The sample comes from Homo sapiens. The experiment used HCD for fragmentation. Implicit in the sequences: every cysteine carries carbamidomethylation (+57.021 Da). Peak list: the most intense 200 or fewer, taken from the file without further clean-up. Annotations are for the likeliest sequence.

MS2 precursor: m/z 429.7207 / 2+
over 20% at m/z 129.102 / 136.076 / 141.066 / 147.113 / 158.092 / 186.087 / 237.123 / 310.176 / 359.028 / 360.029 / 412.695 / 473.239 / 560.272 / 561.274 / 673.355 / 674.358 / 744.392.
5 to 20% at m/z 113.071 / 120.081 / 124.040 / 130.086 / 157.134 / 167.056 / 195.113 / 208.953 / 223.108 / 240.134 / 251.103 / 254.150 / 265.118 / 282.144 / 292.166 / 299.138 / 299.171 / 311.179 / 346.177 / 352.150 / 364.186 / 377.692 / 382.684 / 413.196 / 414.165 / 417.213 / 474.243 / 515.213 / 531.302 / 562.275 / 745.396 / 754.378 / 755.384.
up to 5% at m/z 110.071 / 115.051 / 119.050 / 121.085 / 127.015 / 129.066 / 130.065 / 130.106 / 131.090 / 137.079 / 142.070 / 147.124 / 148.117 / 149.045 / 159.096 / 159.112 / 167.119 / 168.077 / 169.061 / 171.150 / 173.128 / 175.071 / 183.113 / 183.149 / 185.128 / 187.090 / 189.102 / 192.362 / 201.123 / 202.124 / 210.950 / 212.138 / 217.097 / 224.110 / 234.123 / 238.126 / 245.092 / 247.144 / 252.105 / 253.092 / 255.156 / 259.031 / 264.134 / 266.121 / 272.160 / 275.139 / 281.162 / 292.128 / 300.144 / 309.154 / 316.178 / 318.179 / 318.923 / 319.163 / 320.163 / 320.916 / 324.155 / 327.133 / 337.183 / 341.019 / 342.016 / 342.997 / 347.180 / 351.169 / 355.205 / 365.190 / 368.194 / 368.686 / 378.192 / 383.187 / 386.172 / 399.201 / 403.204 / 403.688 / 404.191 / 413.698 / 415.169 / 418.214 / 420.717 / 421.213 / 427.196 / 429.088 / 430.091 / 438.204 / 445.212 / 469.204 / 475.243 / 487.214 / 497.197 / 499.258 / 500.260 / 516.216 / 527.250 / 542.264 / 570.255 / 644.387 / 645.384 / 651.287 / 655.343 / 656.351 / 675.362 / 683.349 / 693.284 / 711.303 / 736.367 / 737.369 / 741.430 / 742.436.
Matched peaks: 560.272: y4 | 158.092: a2 | 310.176: y2 | 673.355: y5 | 136.076: imm(Y) | 561.274: y4 isotope | 674.358: y5 isotope | 186.087: b2 | 147.113: y1 | 473.239: y3 | 129.102: y1-H2O | 744.392: y6 | 223.108: SY-CO internal | 130.086: y1-NH3 | 251.103: SY internal | 745.396: y6 isotope | 311.179: y2 isotope | 299.138: YY-CO internal | 282.144: b3-NH3 | 299.171: b3 | 292.166: y2-H2O | 474.243: y3 isotope | 364.186: y6-NH3++ | 254.150: ALS-H2O internal | 157.134: AL-CO internal | 562.275: y4 2nd isotope | 414.165: SYY internal | 675.362: y5 2nd isotope | 169.061: b2-NH3 | 159.096: a2 isotope | 137.079: imm(Y) isotope | 542.264: y4-H2O | 201.123: LS internal | 185.128: AL internal | 655.343: y5-H2O | 272.160: ALS internal | 281.162: b3-H2O | 327.133: YY internal | 148.117: y1 isotope | 252.105: SY internal isotope | 187.090: b2 isotope | 527.250: LSYY internal | 173.128: LS-CO internal | 368.194: b4-H2O | 224.110: SY-CO internal isotope | 656.351: y5-H2O isotope | 300.144: YY-CO internal isotope | 130.106: y1-H2O isotope | 420.717: parent-H2O++ | 255.156: ALS-H2O internal isotope | 168.077: b2-H2O | 475.243: y3 2nd isotope | 415.169: SYY internal isotope | 183.113: LS-H2O internal | 337.183: y5++ | 131.090: y1-NH3 isotope | 202.124: LS internal isotope
Proposed peptide: NALSYYK (very strong)
Modifications: none
Matched intensity: 63%
Protein match: Ceramide transfer protein (CERT1, Q9Y5P4)
Location: 50-56
Measured neutral mass: 857.427 Da
Order not fixed by the main ion series: none